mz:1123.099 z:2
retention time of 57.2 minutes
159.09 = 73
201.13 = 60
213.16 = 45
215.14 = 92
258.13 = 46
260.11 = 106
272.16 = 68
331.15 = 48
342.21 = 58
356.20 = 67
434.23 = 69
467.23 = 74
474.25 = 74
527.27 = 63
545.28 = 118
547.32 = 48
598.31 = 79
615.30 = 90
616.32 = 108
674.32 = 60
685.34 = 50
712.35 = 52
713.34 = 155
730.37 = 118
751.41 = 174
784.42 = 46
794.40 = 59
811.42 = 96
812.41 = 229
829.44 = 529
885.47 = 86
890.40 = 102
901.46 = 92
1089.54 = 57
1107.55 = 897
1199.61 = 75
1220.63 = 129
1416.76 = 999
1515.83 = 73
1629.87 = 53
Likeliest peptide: TLMQAANVPVIPGSDGFITDAK
Match probability: 90%
Runners-up: none found
Elemental formula: C99H161N25O32S
Cleavages seen: 11 of 21
Protein match: Biotin carboxylase (MX635_10615, A0AAW8RD63)
Residues: 121-142
Protein's organism: Carnobacterium divergens
Peak annotations:
434.23,y4
547.32,y5
751.41,y7
1107.55,y11
1220.63,y12
1416.76,y14
1515.83,y15
1629.87,y16
215.14,b2
474.25,b4
545.28,b5
616.32,b6
730.37,b7
829.44,b8
201.13,y2-NH3
1089.54,y11-H2O
527.27,b5-H2O
598.31,b6-H2O
712.35,b7-H2O
713.34,b7-NH3
811.42,b8-H2O
812.41,b8-NH3
213.16,VI internal
260.11,MQ internal
331.15,MQA internal
356.20,AANV internal

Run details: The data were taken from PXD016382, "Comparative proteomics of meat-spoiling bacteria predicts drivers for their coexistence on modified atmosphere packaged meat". Recorded for this sample: material: bacterial cells; medium: meat simulation medium; time: exponential growth phase. Protease for the digest: trypsin. Acquired on Q Exactive HF-X with HCD.